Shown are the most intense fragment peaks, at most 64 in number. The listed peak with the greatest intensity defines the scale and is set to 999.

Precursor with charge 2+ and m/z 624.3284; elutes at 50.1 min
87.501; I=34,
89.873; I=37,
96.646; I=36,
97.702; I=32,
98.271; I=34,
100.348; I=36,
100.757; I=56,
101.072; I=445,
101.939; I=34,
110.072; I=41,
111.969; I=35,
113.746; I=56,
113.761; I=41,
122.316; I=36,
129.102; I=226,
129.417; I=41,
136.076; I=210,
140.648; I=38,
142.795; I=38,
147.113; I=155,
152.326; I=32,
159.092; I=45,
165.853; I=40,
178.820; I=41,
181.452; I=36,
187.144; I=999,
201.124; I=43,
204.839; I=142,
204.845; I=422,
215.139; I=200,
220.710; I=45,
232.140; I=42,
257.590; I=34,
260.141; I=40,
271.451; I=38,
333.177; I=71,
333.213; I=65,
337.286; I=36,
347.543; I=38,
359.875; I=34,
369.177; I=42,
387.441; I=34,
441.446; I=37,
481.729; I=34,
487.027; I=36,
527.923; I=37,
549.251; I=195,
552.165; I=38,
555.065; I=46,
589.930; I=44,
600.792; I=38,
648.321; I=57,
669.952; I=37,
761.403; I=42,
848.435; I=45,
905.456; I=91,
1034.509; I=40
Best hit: TLQGSLVSEADK
Conf.: almost certain, 99%
Also possible: none
Modified residues: none
Molecular formula: C52H90N14O21
Calculated monoisotopic mass: 1246.6405 Da
Bond coverage: 8 of 11
Order taken from the database: T1-L2, S8-E9, A10-D11
Fragment ions:
mz,ion
187.144,a2
101.072,immonium Q
129.102,y1-18
215.139,b2
549.251,y5
147.113,y1
905.456,y9
333.177,y3
648.321,y6
848.435,y8
761.403,y7

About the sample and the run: The sample was digested using trypsin. These spectra were measured on Q Exactive.